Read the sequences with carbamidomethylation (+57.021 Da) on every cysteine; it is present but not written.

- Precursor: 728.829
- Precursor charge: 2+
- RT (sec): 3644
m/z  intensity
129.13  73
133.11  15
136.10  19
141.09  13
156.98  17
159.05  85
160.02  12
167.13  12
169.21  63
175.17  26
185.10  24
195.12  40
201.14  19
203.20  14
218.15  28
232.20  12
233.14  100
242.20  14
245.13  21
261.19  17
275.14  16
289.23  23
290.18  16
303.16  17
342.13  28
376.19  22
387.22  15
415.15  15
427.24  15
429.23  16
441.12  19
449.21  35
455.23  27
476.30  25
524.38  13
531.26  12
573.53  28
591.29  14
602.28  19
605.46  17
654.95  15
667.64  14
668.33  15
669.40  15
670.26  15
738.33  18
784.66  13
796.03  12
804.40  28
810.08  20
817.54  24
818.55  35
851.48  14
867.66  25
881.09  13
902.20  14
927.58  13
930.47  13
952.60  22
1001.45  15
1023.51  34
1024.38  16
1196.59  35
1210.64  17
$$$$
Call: M(+15.99)IDETLFDAEEK
Match probability: 0.99
Runners-up: -
Share of listed intensity explained: 24%
Bonds covered: 7 of 11
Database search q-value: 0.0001
Source protein: Ribosome-recycling factor (frr, A0QVE0)
Precursor neutral mass: 1455.643 Da
Assigned peaks: 476.30 (y4); 591.29 (y5); 738.33 (y6); 851.48 (y7); 952.60 (y8); 1196.59 (y10); 261.19 (b2); 376.19 (b3); 129.13 (y1-H2O); 387.22 (y3-H2O); 233.14 (a2)

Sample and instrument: Species sampled: Mycolicibacterium smegmatis. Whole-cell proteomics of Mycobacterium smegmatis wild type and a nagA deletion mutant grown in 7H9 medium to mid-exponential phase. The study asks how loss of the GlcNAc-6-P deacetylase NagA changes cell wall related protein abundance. The sample: material: whole cells; medium: Middlebrook 7H9; time: mid-exponential phase (OD600 0.8); genotype: nagA deletion mutant. Proteins were subjected to digestion with trypsin. What were the spectra measured on? Orbitrap Fusion. Fragment tolerance: 0.5 m/z.